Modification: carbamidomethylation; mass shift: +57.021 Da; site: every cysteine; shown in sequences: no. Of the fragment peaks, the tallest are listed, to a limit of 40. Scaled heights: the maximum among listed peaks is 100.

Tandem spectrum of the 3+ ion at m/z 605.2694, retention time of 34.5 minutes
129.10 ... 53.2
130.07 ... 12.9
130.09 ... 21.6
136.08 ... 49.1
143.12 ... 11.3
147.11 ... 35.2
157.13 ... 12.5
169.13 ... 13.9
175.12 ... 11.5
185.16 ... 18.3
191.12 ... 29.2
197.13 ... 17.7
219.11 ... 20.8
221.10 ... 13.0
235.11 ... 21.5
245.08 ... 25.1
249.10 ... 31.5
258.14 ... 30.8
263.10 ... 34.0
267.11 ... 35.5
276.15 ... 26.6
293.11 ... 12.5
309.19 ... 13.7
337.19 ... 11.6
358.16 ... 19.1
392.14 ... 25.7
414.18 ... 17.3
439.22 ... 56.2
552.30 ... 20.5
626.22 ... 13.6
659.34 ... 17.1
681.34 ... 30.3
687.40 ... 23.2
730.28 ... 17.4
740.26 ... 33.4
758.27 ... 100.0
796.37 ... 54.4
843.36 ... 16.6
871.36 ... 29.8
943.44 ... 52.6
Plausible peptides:
- EHFDDGGIFDQ(+0.98)IYEK (secure)
PTMs: deamidation on Q11
Elemental formula: C82H112N18O29
Calculated monoisotopic mass: 1812.7843 Da
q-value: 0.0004
Organism: Acetivibrio thermocellus
Precursor neutral mass: 1812.786 Da
Fragment annotation: b7+ = 758.27; y3+ = 439.22; y6+ = 796.37; y1-H2O+ = 129.10; y7+ = 943.44; immonium Y = 136.08; b2+ = 267.11; y1+ = 147.11; int FD = 263.10; b7-H2O+ = 740.26; b2-H2O+ = 249.10; y2-H2O+ = 258.14; y5+ = 681.34; b8+ = 871.36; y2+ = 276.15; int FDQ(+0.98) = 392.14; int DQ(+0.98) = 245.08; y1-NH3+ = 130.09; int FD-CO = 235.11; y4+ = 552.30; int DQ(+0.98)I = 358.16; a7+ = 730.28; b3+ = 414.18; a8+ = 843.36; b5-H2O+ = 626.22; int YE = 293.11

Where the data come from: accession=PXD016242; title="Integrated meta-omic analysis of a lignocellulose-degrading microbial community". Proteolytic enzyme: trypsin. Instrument: Q Exactive, HCD.